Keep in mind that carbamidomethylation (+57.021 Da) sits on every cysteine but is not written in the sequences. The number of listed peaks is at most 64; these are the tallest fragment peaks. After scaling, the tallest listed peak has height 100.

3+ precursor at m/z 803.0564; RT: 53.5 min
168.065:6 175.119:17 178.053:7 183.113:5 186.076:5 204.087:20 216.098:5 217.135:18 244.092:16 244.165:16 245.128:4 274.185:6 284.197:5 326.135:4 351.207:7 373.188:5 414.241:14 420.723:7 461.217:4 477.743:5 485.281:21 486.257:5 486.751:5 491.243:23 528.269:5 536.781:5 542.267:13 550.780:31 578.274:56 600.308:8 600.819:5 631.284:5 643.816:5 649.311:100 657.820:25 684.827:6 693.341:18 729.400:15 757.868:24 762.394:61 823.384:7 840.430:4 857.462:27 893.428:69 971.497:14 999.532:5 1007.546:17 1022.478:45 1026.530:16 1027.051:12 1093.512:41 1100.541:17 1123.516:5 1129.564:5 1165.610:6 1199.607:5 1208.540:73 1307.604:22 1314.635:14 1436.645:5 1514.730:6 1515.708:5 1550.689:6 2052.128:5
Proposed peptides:
1. RKEAPFQNEVDAEMLASGCVR 0.99
Mods: only the fixed ones | Chemical formula: C100H163N31O34S2 | Calculated monoisotopic mass: 2406.1420 Da | Precursor error: +2.2 ppm | Matched intensity: 81% | Cleavages seen: 16 of 20 | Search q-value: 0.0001 | From protein: Aminopeptidase (DPMN_193970, A0A9D3Y1E4) | Position in protein: 845-865 | Organism: Dreissena polymorpha | Order taken from the database: R1-E3, P5-F6, G18-C19
Annotated peaks:
- y(1), 175.119
- int ASG, 216.098
- int NE, 244.092
- int PF, 245.128
- y(2), 274.185
- y(7)-NH3 2+, 373.188
- b(3), 414.241
- b(7)-NH3 2+, 420.723
- b(8)-NH3 2+, 477.743
- b(4), 485.281
- b(8) 2+, 486.257
- y(4), 491.243
- b(9)-NH3 2+, 542.267
- b(9) 2+, 550.780
- y(5), 578.274
- b(10) 2+, 600.308
- y(6), 649.311
- b(11) 2+, 657.820
- b(12)-NH3 2+, 684.827
- b(12) 2+, 693.341
- b(6), 729.400
- b(13) 2+, 757.868
- y(7), 762.394
- b(14) 2+, 823.384
- b(7)-NH3, 840.430
- b(7), 857.462
- y(8), 893.428
- b(8), 971.497
- y(9), 1022.478
- y(10), 1093.512
- b(9), 1100.541
- b(10), 1199.607
- y(11), 1208.540
- y(12), 1307.604
- b(11), 1314.635
- y(13), 1436.645
- b(13), 1514.730
- y(14), 1550.689

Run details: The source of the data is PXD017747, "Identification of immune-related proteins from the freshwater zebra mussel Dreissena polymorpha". Sample from Dreissena polymorpha. The protease here was trypsin. Instrument | Q Exactive HF.